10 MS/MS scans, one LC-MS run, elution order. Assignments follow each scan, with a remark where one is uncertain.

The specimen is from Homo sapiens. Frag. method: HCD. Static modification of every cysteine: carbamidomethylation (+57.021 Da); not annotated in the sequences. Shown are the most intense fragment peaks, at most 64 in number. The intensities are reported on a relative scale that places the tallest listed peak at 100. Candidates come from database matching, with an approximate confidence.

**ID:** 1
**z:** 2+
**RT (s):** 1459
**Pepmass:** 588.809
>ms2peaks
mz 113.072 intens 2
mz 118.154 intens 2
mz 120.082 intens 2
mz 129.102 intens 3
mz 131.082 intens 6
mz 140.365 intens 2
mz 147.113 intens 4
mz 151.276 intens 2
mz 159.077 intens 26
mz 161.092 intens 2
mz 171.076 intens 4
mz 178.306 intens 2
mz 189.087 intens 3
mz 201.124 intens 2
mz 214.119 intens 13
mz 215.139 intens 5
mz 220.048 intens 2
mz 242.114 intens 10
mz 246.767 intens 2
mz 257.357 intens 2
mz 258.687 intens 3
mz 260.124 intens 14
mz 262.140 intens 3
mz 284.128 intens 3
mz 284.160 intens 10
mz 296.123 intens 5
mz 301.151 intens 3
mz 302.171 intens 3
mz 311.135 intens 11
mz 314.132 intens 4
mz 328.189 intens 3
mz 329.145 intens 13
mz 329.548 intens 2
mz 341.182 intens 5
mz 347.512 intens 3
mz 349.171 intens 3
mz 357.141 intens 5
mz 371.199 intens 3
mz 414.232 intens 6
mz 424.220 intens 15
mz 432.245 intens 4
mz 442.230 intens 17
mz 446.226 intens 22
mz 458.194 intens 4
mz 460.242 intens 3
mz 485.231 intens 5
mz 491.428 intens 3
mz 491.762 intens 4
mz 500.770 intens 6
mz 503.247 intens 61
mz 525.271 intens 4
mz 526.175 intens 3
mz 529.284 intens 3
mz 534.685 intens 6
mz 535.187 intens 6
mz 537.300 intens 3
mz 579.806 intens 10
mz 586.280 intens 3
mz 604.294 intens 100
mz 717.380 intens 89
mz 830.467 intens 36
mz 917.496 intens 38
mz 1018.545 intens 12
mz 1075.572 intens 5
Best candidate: TGTSLITGPSDK [99%]
Chemical formula: C49H85N13O20; Theoretical neutral mass: 1175.6034 Da; Organism: Homo sapiens; Observed mass: 1175.603 Da
Assigned peaks: 129.102 (y1-H2O+), 131.082 (a2+), 147.113 (y1+), 159.077 (b2+), 161.092 (internal TS-CO), 171.076 (internal TS-H2O), 189.087 (internal TS), 201.124 (internal SL), 215.139 (internal IT), 242.114 (b3-H2O+), 260.124 (b3+), 262.140 (y2+), 284.160 (internal TSL-H2O), 302.171 (internal TSL), 329.145 (b4-H2O+), 349.171 (y3+), 357.141 (internal GPSD), 432.245 (a5+), 442.230 (b5-H2O+), 446.226 (y4+), 460.242 (b5+), 485.231 (y5-H2O+), 500.770 (y10-H2O++), 503.247 (y5+), 529.284 (y11-H2O++), 579.806 (p-H2O++), 586.280 (y6-H2O+), 604.294 (y6+), 717.380 (y7+), 830.467 (y8+), 917.496 (y9+), 1018.545 (y10+), 1075.572 (y11+)

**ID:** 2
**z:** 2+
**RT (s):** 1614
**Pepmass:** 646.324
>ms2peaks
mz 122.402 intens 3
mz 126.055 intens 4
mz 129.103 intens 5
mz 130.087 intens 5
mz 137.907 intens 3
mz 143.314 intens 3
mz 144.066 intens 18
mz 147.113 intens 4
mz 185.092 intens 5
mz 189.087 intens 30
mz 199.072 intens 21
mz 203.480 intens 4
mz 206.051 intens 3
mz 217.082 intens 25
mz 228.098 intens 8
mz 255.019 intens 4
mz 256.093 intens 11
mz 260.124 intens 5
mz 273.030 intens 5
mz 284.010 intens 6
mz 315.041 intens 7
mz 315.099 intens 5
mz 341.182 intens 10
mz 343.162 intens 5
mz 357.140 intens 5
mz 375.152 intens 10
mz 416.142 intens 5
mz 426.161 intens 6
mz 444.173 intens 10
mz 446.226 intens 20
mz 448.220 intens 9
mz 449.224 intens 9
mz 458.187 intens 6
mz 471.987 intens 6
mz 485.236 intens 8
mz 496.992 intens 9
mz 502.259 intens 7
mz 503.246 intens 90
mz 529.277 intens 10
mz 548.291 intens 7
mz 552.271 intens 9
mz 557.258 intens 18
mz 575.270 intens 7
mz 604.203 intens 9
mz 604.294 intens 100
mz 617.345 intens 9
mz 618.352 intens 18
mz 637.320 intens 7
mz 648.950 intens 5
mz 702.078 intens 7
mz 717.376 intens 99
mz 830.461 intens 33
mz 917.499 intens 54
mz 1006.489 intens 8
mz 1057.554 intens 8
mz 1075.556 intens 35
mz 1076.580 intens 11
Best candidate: DTGTSLITGPSDK [99%]
Chemical formula: C53H90N14O23; Theoretical neutral mass: 1290.6303 Da; Organism: Homo sapiens; Observed mass: 1290.633 Da
Assigned peaks: 129.103 (y1-H2O+), 130.087 (y1-NH3+), 147.113 (y1+), 185.092 (internal PS), 189.087 (a2+), 199.072 (b2-H2O+), 217.082 (b2+), 256.093 (b3-H2O+), 260.124 (internal TGT), 343.162 (internal TGPS), 357.140 (b4-H2O+), 375.152 (b4+), 444.173 (b5-H2O+), 446.226 (y4+), 485.236 (y5-H2O+), 503.246 (y5+), 529.277 (y11-H2O++), 557.258 (b6-H2O+), 575.270 (b6+), 604.294 (y6+), 637.320 (p-H2O++), 717.376 (y7+), 830.461 (y8+), 917.499 (y9+), 1057.554 (y11-H2O+), 1075.556 (y11+)

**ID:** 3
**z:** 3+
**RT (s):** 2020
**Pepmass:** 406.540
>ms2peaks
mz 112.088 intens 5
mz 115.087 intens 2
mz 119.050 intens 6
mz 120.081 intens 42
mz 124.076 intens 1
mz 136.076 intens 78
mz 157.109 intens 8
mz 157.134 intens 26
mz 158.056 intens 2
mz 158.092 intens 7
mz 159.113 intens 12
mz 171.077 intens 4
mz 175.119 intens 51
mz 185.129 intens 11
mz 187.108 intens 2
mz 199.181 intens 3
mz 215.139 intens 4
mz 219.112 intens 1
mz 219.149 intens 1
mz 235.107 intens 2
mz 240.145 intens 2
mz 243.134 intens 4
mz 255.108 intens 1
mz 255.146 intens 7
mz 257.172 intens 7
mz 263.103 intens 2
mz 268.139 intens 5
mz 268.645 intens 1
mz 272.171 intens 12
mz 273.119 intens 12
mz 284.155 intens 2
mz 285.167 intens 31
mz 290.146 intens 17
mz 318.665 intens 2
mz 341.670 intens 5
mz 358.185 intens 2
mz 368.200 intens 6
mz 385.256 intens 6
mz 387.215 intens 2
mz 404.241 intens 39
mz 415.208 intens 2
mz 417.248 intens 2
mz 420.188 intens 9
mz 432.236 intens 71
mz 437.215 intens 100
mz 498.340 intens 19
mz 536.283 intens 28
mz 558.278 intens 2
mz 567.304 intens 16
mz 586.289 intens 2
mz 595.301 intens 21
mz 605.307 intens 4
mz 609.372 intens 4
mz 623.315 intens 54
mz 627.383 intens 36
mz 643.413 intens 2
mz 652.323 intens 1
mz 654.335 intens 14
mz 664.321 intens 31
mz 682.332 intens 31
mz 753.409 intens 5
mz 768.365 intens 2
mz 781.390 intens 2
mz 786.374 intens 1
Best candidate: RQFYSVFDR [99%]
Chemical formula: C56H80N16O15; Theoretical neutral mass: 1216.5989 Da; Organism: Homo sapiens; Observed mass: 1216.598 Da
Assigned peaks: 112.088 (immonium R-NH3), 120.081 (immonium F), 136.076 (immonium Y), 157.109 (y1-H2O+), 158.092 (y1-NH3+), 159.113 (internal SV-CO), 175.119 (y1+), 187.108 (internal SV), 219.112 (y3++), 235.107 (internal FD-CO), 257.172 (a2+), 263.103 (internal FD), 268.139 (b2-NH3+), 268.645 (y4++), 273.119 (y2-NH3+), 285.167 (b2+), 290.146 (y2+), 341.670 (b5++), 404.241 (a3+), 415.208 (b3-NH3+), 420.188 (y3-NH3+), 432.236 (b3+), 437.215 (y3+), 536.283 (y4+), 567.304 (a4+), 595.301 (b4+), 605.307 (y5-H2O+), 623.315 (y5+), 654.335 (a5+), 664.321 (b5-H2O+), 682.332 (b5+), 768.365 (y6-H2O+), 786.374 (y6+)

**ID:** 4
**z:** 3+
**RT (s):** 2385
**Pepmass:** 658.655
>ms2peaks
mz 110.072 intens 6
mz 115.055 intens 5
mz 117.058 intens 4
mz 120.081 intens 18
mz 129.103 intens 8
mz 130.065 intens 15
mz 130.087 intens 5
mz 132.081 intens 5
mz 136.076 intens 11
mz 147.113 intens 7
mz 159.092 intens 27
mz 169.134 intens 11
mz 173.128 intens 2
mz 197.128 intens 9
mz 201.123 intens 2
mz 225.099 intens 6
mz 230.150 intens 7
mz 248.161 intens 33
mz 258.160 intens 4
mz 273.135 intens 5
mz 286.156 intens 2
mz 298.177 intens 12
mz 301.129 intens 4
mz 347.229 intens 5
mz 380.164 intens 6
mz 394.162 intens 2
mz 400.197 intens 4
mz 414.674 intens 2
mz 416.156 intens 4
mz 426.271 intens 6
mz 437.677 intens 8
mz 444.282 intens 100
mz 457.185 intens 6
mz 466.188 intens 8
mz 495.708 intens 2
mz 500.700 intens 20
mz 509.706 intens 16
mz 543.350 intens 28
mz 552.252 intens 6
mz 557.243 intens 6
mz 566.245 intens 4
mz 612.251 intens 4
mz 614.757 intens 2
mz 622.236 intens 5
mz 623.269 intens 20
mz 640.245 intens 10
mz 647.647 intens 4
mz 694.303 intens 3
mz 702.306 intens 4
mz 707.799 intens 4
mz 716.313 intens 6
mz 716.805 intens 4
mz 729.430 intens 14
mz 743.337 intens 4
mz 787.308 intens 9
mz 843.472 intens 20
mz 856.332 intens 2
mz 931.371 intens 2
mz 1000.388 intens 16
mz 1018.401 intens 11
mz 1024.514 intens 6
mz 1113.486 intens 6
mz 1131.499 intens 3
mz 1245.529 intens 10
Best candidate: YDHSHFSGSLNWVPVTK [99%]
Chemical formula: C91H128N24O26; Theoretical neutral mass: 1972.9432 Da; Organism: Homo sapiens; Observed mass: 1972.943 Da
Assigned peaks: 110.072 (immonium H), 120.081 (immonium F), 129.103 (y1-H2O+), 130.087 (y1-NH3+), 136.076 (immonium Y), 147.113 (y1+), 159.092 (immonium W), 169.134 (internal VP-CO), 173.128 (internal SL-CO), 197.128 (internal VP), 201.123 (internal SL), 225.099 (internal HS), 230.150 (y2-H2O+), 248.161 (y2+), 258.160 (internal WV-CO), 273.135 (internal NW-CO), 286.156 (internal WV), 298.177 (internal PVT), 301.129 (internal NW), 347.229 (y3+), 394.162 (b6++), 400.197 (internal NWV), 416.156 (b3+), 426.271 (y4-H2O+), 437.677 (b7++), 444.282 (y4+), 457.185 (b8-H2O++), 466.188 (b8++), 500.700 (b9-H2O++), 509.706 (b9++), 543.350 (y5+), 557.243 (b10-H2O++), 566.245 (b10++), 612.251 (a5+), 614.757 (b11-NH3++), 622.236 (b5-H2O+), 623.269 (b11++), 640.245 (b5+), 707.799 (b12-NH3++), 716.313 (b12++), 729.430 (y6+), 787.308 (b6+), 843.472 (y7+), 856.332 (b7-H2O+), 931.371 (b8+), 1000.388 (b9-H2O+), 1018.401 (b9+), 1245.529 (b11+)

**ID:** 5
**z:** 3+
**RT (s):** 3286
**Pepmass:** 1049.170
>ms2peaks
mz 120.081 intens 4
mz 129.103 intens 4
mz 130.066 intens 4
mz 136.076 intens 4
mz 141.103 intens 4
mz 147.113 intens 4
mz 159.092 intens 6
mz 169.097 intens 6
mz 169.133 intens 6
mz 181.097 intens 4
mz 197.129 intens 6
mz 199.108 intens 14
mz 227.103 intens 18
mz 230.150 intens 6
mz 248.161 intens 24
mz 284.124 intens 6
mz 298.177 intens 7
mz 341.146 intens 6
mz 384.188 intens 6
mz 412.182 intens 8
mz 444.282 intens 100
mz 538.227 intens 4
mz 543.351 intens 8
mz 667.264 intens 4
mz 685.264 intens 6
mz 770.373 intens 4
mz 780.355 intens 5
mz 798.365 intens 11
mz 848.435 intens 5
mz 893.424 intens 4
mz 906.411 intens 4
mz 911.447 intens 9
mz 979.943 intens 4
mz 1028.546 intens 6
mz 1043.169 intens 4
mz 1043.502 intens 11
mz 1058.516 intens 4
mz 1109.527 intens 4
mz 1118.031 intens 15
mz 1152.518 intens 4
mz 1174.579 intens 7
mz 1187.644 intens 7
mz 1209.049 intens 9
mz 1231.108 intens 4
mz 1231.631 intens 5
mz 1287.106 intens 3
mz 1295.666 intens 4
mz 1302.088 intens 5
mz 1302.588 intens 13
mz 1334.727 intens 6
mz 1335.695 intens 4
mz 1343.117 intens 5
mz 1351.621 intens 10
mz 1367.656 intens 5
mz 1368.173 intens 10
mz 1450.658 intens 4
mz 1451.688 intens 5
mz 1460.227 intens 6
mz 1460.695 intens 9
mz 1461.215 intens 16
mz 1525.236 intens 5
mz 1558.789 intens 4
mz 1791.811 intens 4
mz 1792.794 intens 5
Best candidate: PEGGAGSELIFGGYDHSHFSGSLNWVPVTK [99%]
Chemical formula: C143H205N37O44; Theoretical neutral mass: 3144.4941 Da; Organism: Homo sapiens; Observed mass: 3144.488 Da
Assigned peaks: 120.081 (immonium F), 129.103 (y1-H2O+), 136.076 (immonium Y), 147.113 (y1+), 159.092 (immonium W), 169.133 (internal VP-CO), 197.129 (internal VP), 199.108 (a2+), 227.103 (b2+), 230.150 (y2-H2O+), 248.161 (y2+), 284.124 (b3+), 298.177 (internal PVT), 341.146 (b4+), 384.188 (a5+), 412.182 (b5+), 444.282 (y4+), 538.227 (b7-H2O+), 543.351 (y5+), 667.264 (b8-H2O+), 770.373 (a9+), 780.355 (b9-H2O+), 798.365 (b9+), 848.435 (y15++), 906.411 (b18++), 911.447 (b10+), 979.943 (b19++), 1043.169 (p-H2O+++), 1043.502 (p-NH3+++), 1058.516 (b11+), 1109.527 (y20-NH3++), 1118.031 (y20++), 1174.579 (y21++), 1187.644 (y11+), 1209.049 (b24++), 1231.108 (y22++), 1302.088 (b25++), 1302.588 (b25++ 13C), 1334.727 (y12+), 1343.117 (b26-NH3++), 1351.621 (b26++), 1367.656 (y25++), 1450.658 (b15+), 1451.688 (y28-NH3++), 1460.227 (y28++), 1558.789 (y14+)

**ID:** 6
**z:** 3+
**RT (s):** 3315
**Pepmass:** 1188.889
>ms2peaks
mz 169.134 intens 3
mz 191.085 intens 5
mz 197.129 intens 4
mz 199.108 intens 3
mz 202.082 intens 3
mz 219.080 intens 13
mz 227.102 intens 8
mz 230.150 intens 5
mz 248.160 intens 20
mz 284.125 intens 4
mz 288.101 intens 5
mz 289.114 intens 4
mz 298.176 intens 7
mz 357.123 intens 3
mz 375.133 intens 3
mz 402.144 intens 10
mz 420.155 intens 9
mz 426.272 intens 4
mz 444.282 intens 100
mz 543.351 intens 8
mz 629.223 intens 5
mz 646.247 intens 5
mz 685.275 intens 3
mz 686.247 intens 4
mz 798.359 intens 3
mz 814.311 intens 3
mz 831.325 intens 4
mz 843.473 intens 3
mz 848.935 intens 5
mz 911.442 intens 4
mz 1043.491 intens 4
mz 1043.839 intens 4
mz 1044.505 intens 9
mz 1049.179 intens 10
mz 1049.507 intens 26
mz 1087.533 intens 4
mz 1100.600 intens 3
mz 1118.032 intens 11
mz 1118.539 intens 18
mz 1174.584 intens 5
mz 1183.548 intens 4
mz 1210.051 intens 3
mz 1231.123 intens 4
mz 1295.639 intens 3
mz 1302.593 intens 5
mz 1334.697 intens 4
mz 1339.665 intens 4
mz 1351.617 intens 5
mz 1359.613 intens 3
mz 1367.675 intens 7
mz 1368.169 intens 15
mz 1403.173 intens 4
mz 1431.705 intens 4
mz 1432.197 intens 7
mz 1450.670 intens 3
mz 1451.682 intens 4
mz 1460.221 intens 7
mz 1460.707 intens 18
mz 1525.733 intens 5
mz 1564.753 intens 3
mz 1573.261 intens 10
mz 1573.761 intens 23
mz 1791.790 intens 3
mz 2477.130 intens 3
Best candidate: MSSNPEGGAGSELIFGGYDHSHFSGSLNWVPVTK [99%]
Chemical formula: C158H230N42O51S; Theoretical neutral mass: 3563.6416 Da; Organism: Homo sapiens; Observed mass: 3563.645 Da
Assigned peaks: 169.134 (internal VP-CO), 191.085 (a2+), 197.129 (internal VP), 199.108 (internal PE-CO), 202.082 (internal SN), 219.080 (b2+), 227.102 (internal PE), 230.150 (y2-H2O+), 248.160 (y2+), 284.125 (internal PEG), 288.101 (b3-H2O+), 289.114 (internal SSN), 298.176 (internal PVT), 402.144 (b4-H2O+), 420.155 (b4+), 426.272 (y4-H2O+), 444.282 (y4+), 543.351 (y5+), 629.223 (b6-NH3+), 646.247 (b6+), 686.247 (b7-NH3+), 814.311 (b9-NH3+), 831.325 (b9+), 843.473 (y7+), 1044.505 (y19++), 1100.600 (y10+), 1118.032 (y20++), 1118.539 (y20++ 13C), 1174.584 (y21++), 1231.123 (y22++), 1295.639 (y23++), 1334.697 (y12+), 1367.675 (y25++), 1368.169 (y25++ 13C), 1403.173 (y26++), 1431.705 (y27++), 1432.197 (y27++ 13C), 1451.682 (y28-NH3++), 1460.221 (y28++), 1564.753 (y30-NH3++), 1573.261 (y30++), 1573.761 (y30++ 13C)

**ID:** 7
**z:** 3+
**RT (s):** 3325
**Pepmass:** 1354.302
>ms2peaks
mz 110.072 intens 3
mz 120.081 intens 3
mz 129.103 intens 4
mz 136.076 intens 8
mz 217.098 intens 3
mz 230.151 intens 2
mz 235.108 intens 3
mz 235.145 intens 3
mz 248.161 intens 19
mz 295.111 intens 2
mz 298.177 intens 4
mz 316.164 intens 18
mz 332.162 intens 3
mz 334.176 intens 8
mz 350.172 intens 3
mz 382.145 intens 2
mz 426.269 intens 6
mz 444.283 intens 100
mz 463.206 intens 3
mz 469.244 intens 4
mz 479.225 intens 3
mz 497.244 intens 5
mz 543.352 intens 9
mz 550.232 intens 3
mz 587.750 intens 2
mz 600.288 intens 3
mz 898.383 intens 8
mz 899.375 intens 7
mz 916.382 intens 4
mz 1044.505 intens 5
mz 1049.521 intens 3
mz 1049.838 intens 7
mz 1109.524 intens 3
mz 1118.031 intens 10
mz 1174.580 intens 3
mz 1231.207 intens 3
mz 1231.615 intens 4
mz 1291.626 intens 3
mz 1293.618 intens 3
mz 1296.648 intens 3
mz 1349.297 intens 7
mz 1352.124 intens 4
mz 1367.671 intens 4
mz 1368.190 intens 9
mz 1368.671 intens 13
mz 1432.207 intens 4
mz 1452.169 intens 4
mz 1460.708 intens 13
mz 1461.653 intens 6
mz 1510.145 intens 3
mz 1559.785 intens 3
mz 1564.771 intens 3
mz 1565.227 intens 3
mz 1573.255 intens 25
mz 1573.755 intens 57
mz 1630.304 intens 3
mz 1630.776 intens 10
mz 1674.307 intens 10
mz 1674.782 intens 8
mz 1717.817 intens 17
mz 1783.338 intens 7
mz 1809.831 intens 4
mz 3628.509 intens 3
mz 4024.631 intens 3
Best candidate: FSVYMSSNPEGGAGSELIFGGYDHSHFSGSLNWVPVTK [90%]
Chemical formula: C184H262N46O57S; Theoretical neutral mass: 4059.8738 Da; Organism: Homo sapiens; Observed mass: 4059.884 Da
Assigned peaks: 110.072 (immonium H), 120.081 (immonium F), 129.103 (y1-H2O+), 136.076 (immonium Y), 217.098 (b2-H2O+), 230.151 (y2-H2O+), 235.108 (b2+), 248.161 (y2+), 295.111 (internal YM), 298.177 (internal PVT), 316.164 (b3-H2O+), 332.162 (internal SVY-H2O), 334.176 (b3+), 350.172 (internal SVY), 382.145 (internal YMS), 426.269 (y4-H2O+), 444.283 (y4+), 469.244 (a4+), 479.225 (b4-H2O+), 497.244 (b4+), 543.352 (y5+), 898.383 (b8-H2O+), 916.382 (b8+), 1044.505 (y19++), 1109.524 (y20-NH3++), 1118.031 (y20++), 1174.580 (y21++), 1367.671 (y25++), 1573.255 (y30++), 1573.755 (y30++ 13C)

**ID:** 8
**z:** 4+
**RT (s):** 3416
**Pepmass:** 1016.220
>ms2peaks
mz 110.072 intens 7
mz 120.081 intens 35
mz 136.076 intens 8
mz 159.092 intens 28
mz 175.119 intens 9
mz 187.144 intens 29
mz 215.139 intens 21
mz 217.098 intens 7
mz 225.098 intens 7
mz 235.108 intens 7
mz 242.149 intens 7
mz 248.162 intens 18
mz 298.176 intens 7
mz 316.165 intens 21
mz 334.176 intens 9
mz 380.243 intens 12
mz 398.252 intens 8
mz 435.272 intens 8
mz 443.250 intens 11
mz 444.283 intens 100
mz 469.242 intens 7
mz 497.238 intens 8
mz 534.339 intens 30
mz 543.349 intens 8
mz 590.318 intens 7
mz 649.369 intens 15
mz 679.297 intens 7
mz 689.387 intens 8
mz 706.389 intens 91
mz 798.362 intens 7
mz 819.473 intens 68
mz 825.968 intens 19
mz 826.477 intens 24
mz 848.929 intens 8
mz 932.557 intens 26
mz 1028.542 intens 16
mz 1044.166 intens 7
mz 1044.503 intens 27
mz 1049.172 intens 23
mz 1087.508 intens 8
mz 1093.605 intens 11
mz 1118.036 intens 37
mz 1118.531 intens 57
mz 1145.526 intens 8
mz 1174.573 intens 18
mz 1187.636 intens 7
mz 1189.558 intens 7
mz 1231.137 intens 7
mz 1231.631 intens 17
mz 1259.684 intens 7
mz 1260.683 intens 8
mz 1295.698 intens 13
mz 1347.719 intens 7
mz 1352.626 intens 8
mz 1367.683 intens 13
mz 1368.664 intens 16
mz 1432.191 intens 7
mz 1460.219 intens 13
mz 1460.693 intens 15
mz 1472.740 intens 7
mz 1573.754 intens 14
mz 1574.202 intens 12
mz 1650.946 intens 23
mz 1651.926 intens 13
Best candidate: FSVYMSSN[+0.9840]PEGGAGSELIFGGYDHSHFSGSLNWVPVTK [75%]; or FSVYMSSNPEGGAGSELIFGGYDHSHFSGSLNWVPVTK via the M+1 peak [10%]; or none of these [15%]
Organism: Homo sapiens; Observed mass: 4060.851 Da
Assigned peaks under the best match: 110.072 (immonium H), 120.081 (immonium F), 136.076 (immonium Y), 159.092 (immonium W), 217.098 (b2-H2O+), 235.108 (b2+), 248.162 (y2+), 298.176 (internal PVT), 316.165 (b3-H2O+), 334.176 (b3+), 443.250 (internal SELI), 444.283 (y4+), 469.242 (a4+), 497.238 (b4+), 543.349 (y5+), 1044.503 (y19++), 1049.172 (y30+++), 1087.508 (y31+++), 1118.036 (y20++), 1118.531 (y20++ 13C), 1145.526 (y33+++), 1174.573 (y21++), 1187.636 (y11+), 1231.137 (y22++), 1231.631 (y22++ 13C), 1367.683 (y25++), 1460.219 (y28++)

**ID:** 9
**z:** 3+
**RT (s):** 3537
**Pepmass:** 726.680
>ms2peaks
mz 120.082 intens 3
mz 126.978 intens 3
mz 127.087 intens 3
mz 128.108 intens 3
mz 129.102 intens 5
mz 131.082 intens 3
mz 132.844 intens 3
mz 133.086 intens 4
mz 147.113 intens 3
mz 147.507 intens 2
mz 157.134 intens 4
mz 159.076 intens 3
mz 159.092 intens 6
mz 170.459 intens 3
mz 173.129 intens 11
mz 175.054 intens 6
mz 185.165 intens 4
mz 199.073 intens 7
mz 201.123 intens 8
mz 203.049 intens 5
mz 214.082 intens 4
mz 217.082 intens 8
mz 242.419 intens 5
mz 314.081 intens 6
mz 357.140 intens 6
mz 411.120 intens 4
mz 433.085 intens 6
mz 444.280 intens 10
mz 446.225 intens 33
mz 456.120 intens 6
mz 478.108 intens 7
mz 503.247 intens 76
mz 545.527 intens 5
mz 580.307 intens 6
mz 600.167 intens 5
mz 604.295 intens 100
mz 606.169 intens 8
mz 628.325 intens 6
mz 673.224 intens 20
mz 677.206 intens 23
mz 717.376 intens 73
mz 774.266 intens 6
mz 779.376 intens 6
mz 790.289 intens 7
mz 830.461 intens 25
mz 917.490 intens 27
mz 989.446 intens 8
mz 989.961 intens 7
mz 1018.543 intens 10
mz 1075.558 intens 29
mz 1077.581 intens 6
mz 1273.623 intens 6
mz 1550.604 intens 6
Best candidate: [+42.0106]-SEGCQAIVDTGTSLITGPSDK [90%]
Chemical formula: C89H148N24O37S; Theoretical neutral mass: 2177.0158 Da; Organism: Homo sapiens; Observed mass: 2177.018 Da
Assigned peaks: 129.102 (y1-H2O+), 131.082 (internal TG-CO), 147.113 (y1+), 159.076 (internal TG), 173.129 (internal SL-CO), 199.073 (internal DT-H2O), 201.123 (internal SL), 217.082 (internal DT), 357.140 (internal GPSD), 446.225 (y4+), 503.247 (y5+), 604.295 (y6+), 717.376 (y7+), 830.461 (y8+), 917.490 (y9+), 1018.543 (y10+), 1075.558 (y11+), 1273.623 (y13-H2O+)

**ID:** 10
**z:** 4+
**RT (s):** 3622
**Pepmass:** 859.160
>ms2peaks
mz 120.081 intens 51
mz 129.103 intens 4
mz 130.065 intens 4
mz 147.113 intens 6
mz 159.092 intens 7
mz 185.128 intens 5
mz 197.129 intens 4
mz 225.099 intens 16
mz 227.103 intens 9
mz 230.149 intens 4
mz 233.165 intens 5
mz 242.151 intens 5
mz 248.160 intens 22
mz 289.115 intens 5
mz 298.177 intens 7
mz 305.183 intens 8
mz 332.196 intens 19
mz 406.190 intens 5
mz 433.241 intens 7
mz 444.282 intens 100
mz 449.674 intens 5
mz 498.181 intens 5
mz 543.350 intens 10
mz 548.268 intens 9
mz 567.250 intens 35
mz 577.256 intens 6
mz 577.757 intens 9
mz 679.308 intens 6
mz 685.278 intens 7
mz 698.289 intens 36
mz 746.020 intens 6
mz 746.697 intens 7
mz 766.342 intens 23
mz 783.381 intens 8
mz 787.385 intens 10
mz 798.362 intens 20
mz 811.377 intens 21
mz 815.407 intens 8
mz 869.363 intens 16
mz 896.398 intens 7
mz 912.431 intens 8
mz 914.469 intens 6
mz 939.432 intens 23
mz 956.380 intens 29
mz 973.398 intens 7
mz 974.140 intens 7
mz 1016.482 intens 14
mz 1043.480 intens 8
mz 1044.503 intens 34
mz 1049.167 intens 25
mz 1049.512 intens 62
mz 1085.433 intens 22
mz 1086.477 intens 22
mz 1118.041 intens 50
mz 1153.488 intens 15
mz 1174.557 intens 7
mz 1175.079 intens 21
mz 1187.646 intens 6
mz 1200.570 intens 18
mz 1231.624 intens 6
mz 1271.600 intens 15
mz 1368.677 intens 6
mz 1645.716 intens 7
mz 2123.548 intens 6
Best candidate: SSNPEGGAGSELIFGGYDHSHFSGSLNWVPVTK [90%]
Chemical formula: C153H221N41O50; Theoretical neutral mass: 3432.6011 Da; Organism: Homo sapiens; Observed mass: 3432.611 Da
Assigned peaks: 120.081 (immonium F), 129.103 (y1-H2O+), 147.113 (y1+), 159.092 (immonium W), 230.149 (y2-H2O+), 248.160 (y2+), 289.115 (b3+), 298.177 (internal PVT), 444.282 (y4+), 498.181 (b5-NH3+), 543.350 (y5+), 783.381 (y21+++), 973.398 (b11+), 1044.503 (y19++), 1049.167 (y30+++), 1086.477 (b12+), 1118.041 (y20++), 1187.646 (y11+)